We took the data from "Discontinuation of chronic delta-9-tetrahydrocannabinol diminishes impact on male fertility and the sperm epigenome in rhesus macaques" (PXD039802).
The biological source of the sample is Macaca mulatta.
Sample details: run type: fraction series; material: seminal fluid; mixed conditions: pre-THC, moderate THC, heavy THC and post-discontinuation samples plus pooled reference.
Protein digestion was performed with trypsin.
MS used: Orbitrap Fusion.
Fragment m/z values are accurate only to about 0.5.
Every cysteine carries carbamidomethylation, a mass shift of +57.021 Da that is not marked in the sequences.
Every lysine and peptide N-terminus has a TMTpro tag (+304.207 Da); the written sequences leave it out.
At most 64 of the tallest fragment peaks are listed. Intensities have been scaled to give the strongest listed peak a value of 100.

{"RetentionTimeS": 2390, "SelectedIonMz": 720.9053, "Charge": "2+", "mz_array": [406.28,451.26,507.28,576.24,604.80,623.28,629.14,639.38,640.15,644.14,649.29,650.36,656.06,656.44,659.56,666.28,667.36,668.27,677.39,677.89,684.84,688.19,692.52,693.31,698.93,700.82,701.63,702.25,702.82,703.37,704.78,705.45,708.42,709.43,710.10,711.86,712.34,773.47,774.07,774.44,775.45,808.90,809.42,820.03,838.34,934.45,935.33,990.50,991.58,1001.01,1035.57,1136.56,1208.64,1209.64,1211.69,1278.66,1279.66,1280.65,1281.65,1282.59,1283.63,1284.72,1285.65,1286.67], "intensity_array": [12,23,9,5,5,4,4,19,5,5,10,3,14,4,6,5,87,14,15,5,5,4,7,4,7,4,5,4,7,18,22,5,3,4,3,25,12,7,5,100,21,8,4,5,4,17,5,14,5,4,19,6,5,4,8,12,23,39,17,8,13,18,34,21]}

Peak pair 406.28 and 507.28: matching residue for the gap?
They sit 101.00 apart, and that matches threonine (T) (residue mass 101.05).

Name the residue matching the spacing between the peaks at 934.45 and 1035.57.
gap=101.12; residue=threonine (T); residue mass=101.05

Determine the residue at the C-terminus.
Lysine, written K.

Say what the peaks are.
451.26 is y_1 +K, 677.39 is y_3 +PE, 774.44 is y_4 +P, 934.45 is y_5 +C, 1035.57 is y_6 +T, 406.28 is b_1 +T, 507.28 is b_2 +T, 667.36 is b_3 +C, 990.50 is b_6 +PPE, 649.29 is b_3-18, 639.38 is a_3, 711.86 is prec-18^2, 650.36 is b_3-18 13C, 668.27 is b_3 13C, 775.45 is y_4 13C, 935.33 is y_5 13C, 991.58 is b_6 13C

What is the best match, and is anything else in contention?
- TTCPPEK (prob. 0.99)